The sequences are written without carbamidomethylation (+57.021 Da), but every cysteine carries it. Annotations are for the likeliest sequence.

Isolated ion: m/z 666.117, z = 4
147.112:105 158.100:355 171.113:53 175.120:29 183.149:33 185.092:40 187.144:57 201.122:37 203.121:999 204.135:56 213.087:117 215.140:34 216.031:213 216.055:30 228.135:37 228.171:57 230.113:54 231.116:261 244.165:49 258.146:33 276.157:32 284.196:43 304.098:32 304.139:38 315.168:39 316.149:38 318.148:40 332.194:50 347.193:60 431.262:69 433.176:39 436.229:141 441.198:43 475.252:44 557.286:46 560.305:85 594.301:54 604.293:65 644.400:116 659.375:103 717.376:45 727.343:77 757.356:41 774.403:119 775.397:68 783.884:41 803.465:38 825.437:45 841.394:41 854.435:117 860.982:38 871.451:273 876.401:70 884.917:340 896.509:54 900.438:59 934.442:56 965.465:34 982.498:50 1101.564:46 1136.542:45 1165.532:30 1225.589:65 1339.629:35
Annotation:
y1	147.112
y2	204.135
y3	332.194
y4	431.262
y5	560.305
y6	659.375
y7	774.403
y8	871.451
y8^2	436.229
b2	228.171
b15^2	803.465
y3-NH3	315.168
y8-NH3	854.435
y19-NH3^2	982.498
internal-VTG	258.146
internal-DVT	316.149
internal-PDLD	441.198
Potential peptides:
  VKKPDLDVTGPKVDINAPDVEVQGK: 0.90
Share of listed intensity explained: 25%; Cleavages seen: 10 of 24; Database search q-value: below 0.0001; Source protein: AHNAK nucleoprotein (AHNAK, A0A3Q1NE82); Position in protein: 3169-3193; Protein's organism: Bos taurus; Observed mass: 2660.439 Da; Residues the ladder does not order: V1-K2, K3-I15, N16-A17

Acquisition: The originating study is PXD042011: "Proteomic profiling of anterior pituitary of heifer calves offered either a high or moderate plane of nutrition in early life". The sample originates from Bos taurus. The study asks how an enhanced plane of nutrition in early life affects the anterior pituitary proteome of heifer calves. Calves were fed a high or moderate plane of nutrition from 3 to 21 weeks of age. Anterior pituitary tissue was then harvested for label-free proteomics. Recorded for this sample: material: anterior pituitary; time: 21 weeks of age. Digestion of the proteins employed trypsin. Instrument: Q Exactive HF (fragmentation by HCD).